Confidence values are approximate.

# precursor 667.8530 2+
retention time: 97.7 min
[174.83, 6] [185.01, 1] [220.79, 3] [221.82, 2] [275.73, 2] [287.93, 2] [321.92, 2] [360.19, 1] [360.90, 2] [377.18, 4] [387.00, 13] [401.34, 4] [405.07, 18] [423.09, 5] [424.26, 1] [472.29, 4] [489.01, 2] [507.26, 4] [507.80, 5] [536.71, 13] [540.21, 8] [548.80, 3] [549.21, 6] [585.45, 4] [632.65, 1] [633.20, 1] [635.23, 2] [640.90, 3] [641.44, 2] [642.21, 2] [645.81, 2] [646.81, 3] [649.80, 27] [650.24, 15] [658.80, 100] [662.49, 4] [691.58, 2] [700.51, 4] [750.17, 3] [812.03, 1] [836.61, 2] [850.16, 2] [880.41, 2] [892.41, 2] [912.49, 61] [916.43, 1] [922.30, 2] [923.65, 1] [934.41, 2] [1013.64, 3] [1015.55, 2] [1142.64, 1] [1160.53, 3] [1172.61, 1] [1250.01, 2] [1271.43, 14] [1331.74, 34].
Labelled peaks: y2 at 287.93, y3 at 401.34, y4 at 472.29, y5 at 585.45, y6 at 700.51, y8 at 912.49, y9 at 1013.64, y9^2 at 507.26, b4 at 423.09, b7 at 750.17, b9 at 934.41, b11 at 1160.53, y10-H2O^2 at 548.80, b4-H2O at 405.07, parent-H2O^2 at 658.80, b4 13C at 424.26
Interpretation: YGTTPDDLALIR
Confidence in the match: 0.99
Elemental formula: C59H95N15O20; Calculated mass: 1333.6878 Da; Precursor mass error: +2.7 ppm; Matched intensity: 52%; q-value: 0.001; Organism: Desulfobacula toluolica; Precursor neutral mass: 1333.691 Da; Residues the ladder does not order: Y1-T3, P5-D6

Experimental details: Organism: Desulfobacula toluolica Tol2. Conditions of this sample: strain: Tol2; material: cells. Protease used: trypsin. Note that the instrument was Bruker Daltonics amaZon series. The fragment scans are low resolution (about ±0.5 m/z).